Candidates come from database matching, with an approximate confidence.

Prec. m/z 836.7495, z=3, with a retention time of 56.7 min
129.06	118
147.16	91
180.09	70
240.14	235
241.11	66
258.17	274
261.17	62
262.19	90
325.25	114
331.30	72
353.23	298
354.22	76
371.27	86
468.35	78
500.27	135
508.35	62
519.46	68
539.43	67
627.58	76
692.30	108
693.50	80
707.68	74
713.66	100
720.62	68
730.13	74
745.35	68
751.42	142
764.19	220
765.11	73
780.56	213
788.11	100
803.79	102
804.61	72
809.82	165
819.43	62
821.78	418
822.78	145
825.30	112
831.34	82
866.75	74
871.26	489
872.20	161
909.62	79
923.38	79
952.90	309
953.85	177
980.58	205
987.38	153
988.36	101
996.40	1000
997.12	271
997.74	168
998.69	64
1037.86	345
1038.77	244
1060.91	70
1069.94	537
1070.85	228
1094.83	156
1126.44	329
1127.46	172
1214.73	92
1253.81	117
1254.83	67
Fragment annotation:
| m/z | ion |
|---|---|
| 147.16 | y1 |
| 240.14 | b2-H2O |
| 258.17 | b2 |
| 331.30 | y3 |
| 353.23 | b3-H2O |
| 371.27 | b3 |
| 468.35 | y4 |
| 500.27 | b4-H2O |
| 519.46 | y9²⁺ |
| 539.43 | y5 |
| 627.58 | y11²⁺ |
| 713.66 | y19³⁺ |
| 720.62 | y13²⁺ |
| 751.42 | b6-NH3 or y20³⁺ |
| 764.19 | y14²⁺ |
| 780.56 | y7 |
| 821.78 | y15²⁺ |
| 871.26 | y16²⁺ |
| 909.62 | y8 |
| 952.90 | y17²⁺ |
| 987.38 | y18-H2O²⁺ |
| 996.40 | y18²⁺ |
| 1037.86 | y9 |
| 1038.77 | y9+i |
| 1069.94 | y19²⁺ |
| 1126.44 | y20²⁺ |
| 1253.81 | y11 |
| 1254.83 | y11+i |
ID: EQIM(+15.99)SYVDSSVTDKELQAHAIK [0.99]
Calculated monoisotopic mass: 2507.2214 Da | Bonds covered: 16 of 21 | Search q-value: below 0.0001 | Protein match: Uncharacterized protein (TGME49_214220, S8GDR1) | Protein's organism: Toxoplasma gondii | Neutral mass: 2507.227 Da

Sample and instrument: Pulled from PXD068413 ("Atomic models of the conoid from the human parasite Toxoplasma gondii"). Sample: Toxoplasma gondii. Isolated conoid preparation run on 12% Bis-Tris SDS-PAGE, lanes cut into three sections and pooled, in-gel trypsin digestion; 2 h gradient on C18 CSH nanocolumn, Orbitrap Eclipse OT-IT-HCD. Digest: trypsin. The measurements were made on Orbitrap Eclipse. Fragment tolerance: 0.5 m/z.